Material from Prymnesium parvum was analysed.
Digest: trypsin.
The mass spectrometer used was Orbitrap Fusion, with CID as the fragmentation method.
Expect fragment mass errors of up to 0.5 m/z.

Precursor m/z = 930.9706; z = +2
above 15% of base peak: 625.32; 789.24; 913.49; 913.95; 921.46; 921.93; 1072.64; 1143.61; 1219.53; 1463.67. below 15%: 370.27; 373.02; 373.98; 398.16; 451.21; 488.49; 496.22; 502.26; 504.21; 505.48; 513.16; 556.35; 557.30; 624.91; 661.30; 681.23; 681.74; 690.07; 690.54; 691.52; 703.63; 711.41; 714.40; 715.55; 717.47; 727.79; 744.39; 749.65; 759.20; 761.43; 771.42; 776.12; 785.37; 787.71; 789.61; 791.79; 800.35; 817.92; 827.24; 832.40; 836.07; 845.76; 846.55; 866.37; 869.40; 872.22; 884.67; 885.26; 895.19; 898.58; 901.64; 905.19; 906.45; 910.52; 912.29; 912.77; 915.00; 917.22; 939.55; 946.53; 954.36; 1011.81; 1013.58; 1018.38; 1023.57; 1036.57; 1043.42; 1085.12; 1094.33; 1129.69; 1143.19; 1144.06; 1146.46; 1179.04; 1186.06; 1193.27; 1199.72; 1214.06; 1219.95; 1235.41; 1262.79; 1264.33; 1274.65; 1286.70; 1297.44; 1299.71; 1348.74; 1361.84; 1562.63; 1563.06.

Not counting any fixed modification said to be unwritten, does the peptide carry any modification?
None.

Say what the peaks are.
846.55 (y8), 1072.64 (y10 +PE), 1219.53 (y11 +F), 1348.74 (y12 +E), 1463.67 (y13 +D), 1562.63 (y14 +V), 398.16 (b4), 513.16 (b5 +D), 789.24 (b7 +EF), 1146.46 (b10 +PEM), 1274.65 (b12 +GA), 496.22 (b5-NH3), 625.32 (b6-NH3), 771.42 (b7-H2O), 869.40 (b8-NH3), 370.27 (a4), 761.43 (a7), 921.93 (parent-H2O++)

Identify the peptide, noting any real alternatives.
QAVVDEFPEMGAVEIVK
Reliability: high

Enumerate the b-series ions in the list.
b4, b5, b7, b10 and b12.